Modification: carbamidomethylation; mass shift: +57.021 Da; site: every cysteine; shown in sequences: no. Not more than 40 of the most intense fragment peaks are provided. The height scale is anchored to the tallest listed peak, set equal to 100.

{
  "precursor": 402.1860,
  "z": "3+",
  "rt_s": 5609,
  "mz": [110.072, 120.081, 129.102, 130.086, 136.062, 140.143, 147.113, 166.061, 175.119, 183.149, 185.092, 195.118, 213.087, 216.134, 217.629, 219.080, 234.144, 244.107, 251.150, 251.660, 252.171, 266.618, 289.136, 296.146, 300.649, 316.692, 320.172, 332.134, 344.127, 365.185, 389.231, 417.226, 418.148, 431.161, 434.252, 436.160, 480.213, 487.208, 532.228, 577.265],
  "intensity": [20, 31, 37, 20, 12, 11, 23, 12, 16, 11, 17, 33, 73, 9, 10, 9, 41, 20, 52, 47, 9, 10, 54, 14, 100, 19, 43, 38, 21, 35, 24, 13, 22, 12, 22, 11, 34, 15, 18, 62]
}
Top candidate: IHS[+79.9663]PIPDMSK (99%)
PTMs: phosphorylation on S3
Elemental formula: C49H82N13O18PS
Mass error: +0.2 ppm
Protein match: Zinc finger CCHC domain-containing protein 8 (ZCCHC8, Q6NZY4)
Position in protein: 656-665
Neutral mass: 1203.536 Da
Stretches of unproven order: I1-H2, P4-I5
Peak assignments:
  110.072 imm. H
  129.102 y1-H2O+
  130.086 y1-NH3+
  147.113 y1+
  216.134 y2-H2O+
  234.144 y2+
  251.150 b2+
  289.136 y5++
  320.172 b3-H3PO4+
  344.127 internal PDM
  365.185 y3+
  417.226 b4-H3PO4+
  418.148 b3+
  431.161 internal PDMS
  480.213 y4+
  577.265 y5+

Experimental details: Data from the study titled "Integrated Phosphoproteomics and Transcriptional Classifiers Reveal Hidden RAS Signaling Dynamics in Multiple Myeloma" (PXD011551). Organism: Homo sapiens. Sample details: health: multiple myeloma; strain: AMO-1; extract: phosphopeptide enrichment (Fe3+-IMAC). Proteins were cut into peptides with trypsin. The mass spectrometer used was Q Exactive Plus, with HCD as the fragmentation method.